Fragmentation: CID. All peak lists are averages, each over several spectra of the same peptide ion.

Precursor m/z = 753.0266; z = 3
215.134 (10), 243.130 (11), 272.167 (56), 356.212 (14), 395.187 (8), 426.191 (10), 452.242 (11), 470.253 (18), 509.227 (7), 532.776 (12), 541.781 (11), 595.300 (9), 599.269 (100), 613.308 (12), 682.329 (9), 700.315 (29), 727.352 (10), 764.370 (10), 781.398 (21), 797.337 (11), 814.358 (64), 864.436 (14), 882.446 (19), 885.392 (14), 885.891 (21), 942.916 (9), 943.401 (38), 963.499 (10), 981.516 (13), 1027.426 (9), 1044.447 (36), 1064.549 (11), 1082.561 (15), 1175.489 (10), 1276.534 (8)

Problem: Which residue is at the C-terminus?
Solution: Arginine (R).

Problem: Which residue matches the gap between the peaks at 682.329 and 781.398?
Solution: The interval measures 99.069 and matches valine (V), residue mass 99.068.

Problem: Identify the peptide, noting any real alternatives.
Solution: ELINPDVTVTMTENTPDDPR
P(correct): 99%

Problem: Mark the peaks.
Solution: {"599.269": "y_5", "814.358": "y_7", "272.167": "y_2", "943.401": "y_8", "1044.447": "y_9", "700.315": "y_6", "781.398": "b_7", "885.891": "y_16-NH3++", "882.446": "b_8", "470.253": "b_4", "1082.561": "b_10", "356.212": "b_3", "864.436": "b_8-H2O", "885.392": "y_16-H2O++", "981.516": "b_9", "613.308": "internal PDVTVT", "1064.549": "b_10-H2O", "243.130": "b_2", "452.242": "b_4-H2O", "797.337": "y_7-NH3", "1175.489": "y_10", "426.191": "internal NPDV", "963.499": "b_9-H2O", "215.134": "a_2", "764.370": "b_7-NH3", "942.916": "y_17-NH3++", "682.329": "b_6", "1027.426": "y_9-NH3", "1276.534": "y_11"}

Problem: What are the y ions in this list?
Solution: y2, y5, y6, y7, y8, y9, y10 and y11.

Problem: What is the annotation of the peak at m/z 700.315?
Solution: You are looking at y_6 at m/z 700.315, which corresponds to the last 6 residues (TPDDPR), charge 1+.

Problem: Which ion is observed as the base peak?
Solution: The annotation at m/z 599.269 is y_5, which stands for the last 5 residues (PDDPR), charge 1+.

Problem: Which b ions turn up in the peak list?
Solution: b2, b3, b4, b6, b7, b8, b9 and b10.